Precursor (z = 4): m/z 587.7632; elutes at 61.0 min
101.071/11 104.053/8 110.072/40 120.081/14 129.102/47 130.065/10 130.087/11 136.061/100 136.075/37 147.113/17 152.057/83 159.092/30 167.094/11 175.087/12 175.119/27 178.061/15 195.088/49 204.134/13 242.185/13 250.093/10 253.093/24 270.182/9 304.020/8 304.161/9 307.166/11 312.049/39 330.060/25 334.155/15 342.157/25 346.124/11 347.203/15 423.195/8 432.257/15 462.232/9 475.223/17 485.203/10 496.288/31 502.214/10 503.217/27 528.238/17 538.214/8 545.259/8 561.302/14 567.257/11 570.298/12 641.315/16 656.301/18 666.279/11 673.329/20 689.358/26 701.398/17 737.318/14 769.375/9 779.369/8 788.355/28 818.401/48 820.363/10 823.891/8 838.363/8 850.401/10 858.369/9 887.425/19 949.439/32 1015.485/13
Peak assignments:
818.401  y6
110.072  immonium H
949.439  y7
159.092  immonium W
175.119  y1
689.358  y5
475.223  y7^2+
432.257  y3
561.302  y4
101.071  immonium Q
850.401  b9
304.161  y2
104.053  immonium M
779.369  b8
First choice: IGEVHDGAATM[Oxidation]DWMEQEKER
Estimated probability: 90%
PTMs: oxidation on M11
Chemical formula: C97H150N28O36S2
Monoisotopic mass: 2347.0209 Da
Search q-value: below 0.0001
Protein's organism: Helicobacter cinaedi

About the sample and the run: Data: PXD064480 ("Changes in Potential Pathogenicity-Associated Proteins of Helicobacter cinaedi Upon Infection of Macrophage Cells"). This sample is of Helicobacter cinaedi CCUG 18818 = ATCC BAA-847 origin. Recorded for this sample: strain: ATCC BAA-847. Enzyme: trypsin. Recorded on Q Exactive HF.